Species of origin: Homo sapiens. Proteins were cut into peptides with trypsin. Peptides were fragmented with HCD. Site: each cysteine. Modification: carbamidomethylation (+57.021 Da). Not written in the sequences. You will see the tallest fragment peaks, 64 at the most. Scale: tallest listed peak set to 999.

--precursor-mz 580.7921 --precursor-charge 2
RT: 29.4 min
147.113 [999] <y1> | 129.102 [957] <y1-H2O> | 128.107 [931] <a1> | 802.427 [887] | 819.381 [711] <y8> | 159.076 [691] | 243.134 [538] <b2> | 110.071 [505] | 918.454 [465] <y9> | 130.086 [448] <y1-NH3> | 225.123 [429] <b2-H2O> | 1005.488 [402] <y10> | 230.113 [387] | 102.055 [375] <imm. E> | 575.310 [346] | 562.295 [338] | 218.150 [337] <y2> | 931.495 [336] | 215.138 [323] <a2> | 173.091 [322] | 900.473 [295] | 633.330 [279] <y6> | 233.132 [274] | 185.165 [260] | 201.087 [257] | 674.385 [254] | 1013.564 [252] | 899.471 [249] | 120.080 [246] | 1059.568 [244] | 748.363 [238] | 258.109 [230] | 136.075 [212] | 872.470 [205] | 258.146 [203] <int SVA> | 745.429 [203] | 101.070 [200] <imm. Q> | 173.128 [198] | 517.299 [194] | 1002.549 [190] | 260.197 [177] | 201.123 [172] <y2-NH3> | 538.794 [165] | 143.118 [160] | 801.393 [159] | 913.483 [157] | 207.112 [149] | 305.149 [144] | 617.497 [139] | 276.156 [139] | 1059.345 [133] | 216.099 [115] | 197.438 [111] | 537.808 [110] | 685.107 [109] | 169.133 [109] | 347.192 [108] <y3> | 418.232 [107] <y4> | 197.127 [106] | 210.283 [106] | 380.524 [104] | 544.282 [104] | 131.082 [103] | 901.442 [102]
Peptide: [Acetyl]-LSVADSQAEAK
Confidence in the match: 99%
Molecular formula: C48H81N13O20
Error: -2.1 ppm
Matched intensity: 43%
Neutral mass: 1159.570 Da
Order not fixed by the main ion series: A4-D5, S6-Q7